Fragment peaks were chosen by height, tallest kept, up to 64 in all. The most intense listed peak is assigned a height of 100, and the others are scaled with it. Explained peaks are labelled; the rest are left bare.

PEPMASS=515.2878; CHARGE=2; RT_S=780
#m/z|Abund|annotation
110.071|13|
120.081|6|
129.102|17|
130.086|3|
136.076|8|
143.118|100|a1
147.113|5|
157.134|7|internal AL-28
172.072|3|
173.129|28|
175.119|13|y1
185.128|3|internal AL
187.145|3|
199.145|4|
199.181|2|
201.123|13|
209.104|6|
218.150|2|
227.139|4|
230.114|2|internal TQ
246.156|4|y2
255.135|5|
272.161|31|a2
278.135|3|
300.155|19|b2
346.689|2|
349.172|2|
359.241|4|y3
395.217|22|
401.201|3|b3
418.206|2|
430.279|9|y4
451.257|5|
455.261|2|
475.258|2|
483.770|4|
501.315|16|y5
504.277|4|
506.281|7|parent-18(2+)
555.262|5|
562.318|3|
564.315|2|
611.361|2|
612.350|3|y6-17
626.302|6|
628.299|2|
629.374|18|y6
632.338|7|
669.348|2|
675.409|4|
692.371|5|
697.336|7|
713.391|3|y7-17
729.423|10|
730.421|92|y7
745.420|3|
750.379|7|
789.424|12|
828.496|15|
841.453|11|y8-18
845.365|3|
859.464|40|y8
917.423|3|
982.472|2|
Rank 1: [Carbamidomethyl]-LETQAALAR (prob. 85%)
Formula: C43H76N14O15
Calculated mass: 1028.5615 Da
Mass error: -0.4 ppm
Share of listed intensity explained: 59%
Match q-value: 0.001
Stretches of unproven order: none

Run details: The sample comes from Scophthalmus maximus. Experimental condition: material: liver lipid droplets; time: 48 hours post-injection; treatment: PBS injection (control). Digestion: trypsin. MS/MS on Q Exactive HF, fragmentation by HCD.